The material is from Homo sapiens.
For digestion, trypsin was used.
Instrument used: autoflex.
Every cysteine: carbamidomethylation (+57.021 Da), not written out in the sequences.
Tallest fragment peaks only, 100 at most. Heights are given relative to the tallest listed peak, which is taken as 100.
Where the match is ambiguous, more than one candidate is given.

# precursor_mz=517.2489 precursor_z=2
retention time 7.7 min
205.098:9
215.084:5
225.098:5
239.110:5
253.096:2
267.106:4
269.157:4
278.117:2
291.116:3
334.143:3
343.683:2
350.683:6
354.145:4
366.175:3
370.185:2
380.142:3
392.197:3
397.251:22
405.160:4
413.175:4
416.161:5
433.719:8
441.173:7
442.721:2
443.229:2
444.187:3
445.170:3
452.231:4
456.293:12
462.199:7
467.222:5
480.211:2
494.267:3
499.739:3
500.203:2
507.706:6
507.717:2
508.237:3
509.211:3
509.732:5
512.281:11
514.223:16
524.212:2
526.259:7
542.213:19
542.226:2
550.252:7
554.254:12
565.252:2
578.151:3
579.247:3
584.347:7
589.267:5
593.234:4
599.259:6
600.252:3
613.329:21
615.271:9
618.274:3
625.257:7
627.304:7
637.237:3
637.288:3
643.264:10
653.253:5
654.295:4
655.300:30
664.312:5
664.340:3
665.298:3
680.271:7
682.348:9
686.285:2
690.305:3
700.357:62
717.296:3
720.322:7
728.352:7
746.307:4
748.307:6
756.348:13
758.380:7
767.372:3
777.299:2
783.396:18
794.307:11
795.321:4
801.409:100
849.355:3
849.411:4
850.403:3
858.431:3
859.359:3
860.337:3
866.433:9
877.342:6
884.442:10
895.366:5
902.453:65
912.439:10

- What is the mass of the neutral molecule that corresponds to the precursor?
  (m/z − 1.00728) × 2 = 1032.483 Da.

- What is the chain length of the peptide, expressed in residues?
  9 residues long.

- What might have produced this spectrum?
  - MTTSTDHLK	0.99

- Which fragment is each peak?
  397.251 y3, 512.281 y4, 613.329 y5, 700.357 y6, 350.683 y6++, 801.409 y7, 902.453 y8, 334.143 b3, 637.237 b6, 494.267 y4-H2O, 682.348 y6-H2O, 783.396 y7-H2O, 392.197 y7-H2O++, 884.442 y8-H2O, 442.721 y8-H2O++, 215.084 b2-H2O, 205.098 a2, 366.175 DHL internal, 405.160 TSTD internal, 441.173 STDH internal, 467.222 TDHL internal

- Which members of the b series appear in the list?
  b3 and b6.

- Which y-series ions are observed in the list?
  y3, y4, y5, y6, y7 and y8.